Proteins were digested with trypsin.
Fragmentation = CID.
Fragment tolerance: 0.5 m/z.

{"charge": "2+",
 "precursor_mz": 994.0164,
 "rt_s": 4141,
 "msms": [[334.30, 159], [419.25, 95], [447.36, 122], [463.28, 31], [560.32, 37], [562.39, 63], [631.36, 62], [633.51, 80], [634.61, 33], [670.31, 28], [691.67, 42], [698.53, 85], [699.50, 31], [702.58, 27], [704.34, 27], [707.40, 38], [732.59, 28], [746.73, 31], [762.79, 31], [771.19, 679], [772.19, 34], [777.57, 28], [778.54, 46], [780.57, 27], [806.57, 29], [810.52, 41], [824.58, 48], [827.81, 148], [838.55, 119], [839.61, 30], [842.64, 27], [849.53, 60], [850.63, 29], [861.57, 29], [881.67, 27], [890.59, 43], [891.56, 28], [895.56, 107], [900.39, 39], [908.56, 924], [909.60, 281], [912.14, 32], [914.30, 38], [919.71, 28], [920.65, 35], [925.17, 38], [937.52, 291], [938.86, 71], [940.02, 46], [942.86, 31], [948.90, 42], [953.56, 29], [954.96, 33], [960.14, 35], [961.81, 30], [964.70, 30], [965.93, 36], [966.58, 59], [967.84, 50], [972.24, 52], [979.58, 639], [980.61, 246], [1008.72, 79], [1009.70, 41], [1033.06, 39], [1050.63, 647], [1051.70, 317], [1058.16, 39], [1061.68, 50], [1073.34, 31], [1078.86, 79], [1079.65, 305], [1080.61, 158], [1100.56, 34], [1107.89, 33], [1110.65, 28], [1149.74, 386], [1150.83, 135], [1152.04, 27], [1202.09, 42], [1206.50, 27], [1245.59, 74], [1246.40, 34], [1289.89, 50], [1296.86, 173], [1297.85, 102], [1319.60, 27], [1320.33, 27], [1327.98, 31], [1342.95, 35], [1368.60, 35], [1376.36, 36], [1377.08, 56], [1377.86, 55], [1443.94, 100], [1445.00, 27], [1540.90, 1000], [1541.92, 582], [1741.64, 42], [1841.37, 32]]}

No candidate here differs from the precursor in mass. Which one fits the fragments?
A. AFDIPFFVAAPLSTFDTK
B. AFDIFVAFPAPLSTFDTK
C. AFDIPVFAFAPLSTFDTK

A, peptide AFDIPFFVAAPLSTFDTK. Matched b and y ions: 20 for A, 13 for B and 15 for C.

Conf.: very high, 99%
Fragment ions: 698.53 y6 | 908.56 y8 | 979.58 y9 | 1050.63 y10 | 1149.74 y11 | 1296.86 y12 | 1443.94 y13 | 1540.90 y14 | 771.19 y14(2+) | 827.81 y15(2+) | 334.30 b3 | 447.36 b4 | 838.55 b7 | 937.52 b8 | 1008.72 b9 | 1079.65 b10 | 1289.89 b12 | 890.59 y8-H2O | 919.71 b8-H2O | 1061.68 b10-H2O | 419.25 a4 | 810.52 a7 | 699.50 y6 M+1 | 839.61 b7 M+1 | 980.61 y9 M+1 | 1009.70 b9 M+1 | 1051.70 y10 M+1 | 1080.61 b10 M+1 | 1150.83 y11 M+1 | 1297.85 y12 M+1 | 1445.00 y13 M+1 | 1541.92 y14 M+1